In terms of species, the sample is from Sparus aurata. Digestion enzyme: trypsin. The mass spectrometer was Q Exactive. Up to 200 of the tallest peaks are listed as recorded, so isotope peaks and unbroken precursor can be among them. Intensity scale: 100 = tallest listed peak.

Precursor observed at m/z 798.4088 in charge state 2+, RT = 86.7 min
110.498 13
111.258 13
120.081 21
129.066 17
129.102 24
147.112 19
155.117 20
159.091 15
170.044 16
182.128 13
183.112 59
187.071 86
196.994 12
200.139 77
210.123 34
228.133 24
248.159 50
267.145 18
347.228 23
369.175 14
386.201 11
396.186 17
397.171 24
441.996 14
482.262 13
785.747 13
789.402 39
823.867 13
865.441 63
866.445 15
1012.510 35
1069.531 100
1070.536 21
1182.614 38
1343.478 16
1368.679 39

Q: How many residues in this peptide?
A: It has 15 residues.

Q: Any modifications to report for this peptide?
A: Yes, it carries carbamidomethylation on C9.

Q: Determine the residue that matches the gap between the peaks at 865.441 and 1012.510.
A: The spacing of 147.069 matches phenylalanine (F), whose residue mass is 147.068.

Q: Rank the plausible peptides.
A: QVGELGFSC[Carbamidomethyl]TGLVTK
Est. probability: 99%

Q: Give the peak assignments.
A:
120.081 imm F
129.102 y1-18
147.112 y1
187.071 int(GE)
200.139 a2
210.123 b2-18
228.133 b2
248.159 y2
267.145 b3-18
347.228 y3
396.186 b4-18
397.171 b4-17
789.402 prec-18^2
865.441 y8
866.445 y8 13C
1012.510 y9
1069.531 y10
1070.536 y10 13C
1182.614 y11
1368.679 y13

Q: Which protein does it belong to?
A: Talin 1 (TLN1, A0A671YKR0), residues 1921 to 1935.

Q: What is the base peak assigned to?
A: That's y10 at m/z 1069.531, in other words the last 10 residues (GFSCTGLVTK), charge 1+.

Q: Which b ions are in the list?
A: b2.

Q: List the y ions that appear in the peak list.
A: y1, y2, y3, y8, y9, y10, y11 and y13.